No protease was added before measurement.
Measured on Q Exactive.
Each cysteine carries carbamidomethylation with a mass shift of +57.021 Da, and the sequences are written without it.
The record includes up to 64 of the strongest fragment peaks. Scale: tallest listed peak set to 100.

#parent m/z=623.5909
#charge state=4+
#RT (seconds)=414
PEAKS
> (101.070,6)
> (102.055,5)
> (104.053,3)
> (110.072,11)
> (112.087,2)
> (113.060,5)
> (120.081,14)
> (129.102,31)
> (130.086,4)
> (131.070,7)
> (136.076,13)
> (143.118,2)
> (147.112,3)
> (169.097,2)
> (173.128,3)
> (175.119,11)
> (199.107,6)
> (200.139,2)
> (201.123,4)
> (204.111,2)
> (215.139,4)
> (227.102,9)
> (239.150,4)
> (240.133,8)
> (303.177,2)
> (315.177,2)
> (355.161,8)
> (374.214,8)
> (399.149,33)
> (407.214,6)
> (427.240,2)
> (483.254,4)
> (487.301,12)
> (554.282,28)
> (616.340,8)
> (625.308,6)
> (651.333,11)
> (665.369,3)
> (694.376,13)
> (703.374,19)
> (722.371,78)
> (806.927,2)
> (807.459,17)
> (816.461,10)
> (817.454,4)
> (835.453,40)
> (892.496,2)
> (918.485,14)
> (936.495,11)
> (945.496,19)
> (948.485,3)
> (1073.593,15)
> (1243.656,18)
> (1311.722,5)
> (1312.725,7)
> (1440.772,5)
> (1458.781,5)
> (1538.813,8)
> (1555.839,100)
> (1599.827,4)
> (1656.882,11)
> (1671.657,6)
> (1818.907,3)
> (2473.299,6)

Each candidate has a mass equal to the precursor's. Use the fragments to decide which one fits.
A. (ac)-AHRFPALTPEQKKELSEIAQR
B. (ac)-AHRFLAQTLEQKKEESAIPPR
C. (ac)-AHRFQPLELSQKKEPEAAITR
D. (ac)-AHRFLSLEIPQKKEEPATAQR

It's A: (ac)-AHRFPALTPEQKKELSEIAQR.

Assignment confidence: 99%
Fragment assignments:
  101.070 imm Q
  102.055 imm E
  110.072 imm H
  112.087 imm R-NH3
  120.081 imm F
  169.097 int(PA)
  173.128 int(LS-CO)
  175.119 y1
  199.107 int(TP)
  201.123 int(LS)
  204.111 b3(2+)
  215.139 int(LT)
  227.102 int(PE)
  303.177 y2
  355.161 int(PEQ)
  374.214 y3
  407.214 b3
  483.254 int(PEQK)
  487.301 y4
  554.282 b4
  616.340 y5
  651.333 b5
  665.369 y11(2+)
  694.376 a6
  703.374 y6
  722.371 b6
  807.459 a7
  816.461 y7
  817.454 b7-H2O
  835.453 b7
  918.485 b8-H2O
  936.495 b8
  945.496 y8
  1073.593 y9
  1311.722 y11-H2O
  1312.725 y11-NH3
  1440.772 y12-H2O
  1458.781 y12
  1538.813 y13-NH3
  1555.839 y13
  1656.882 y14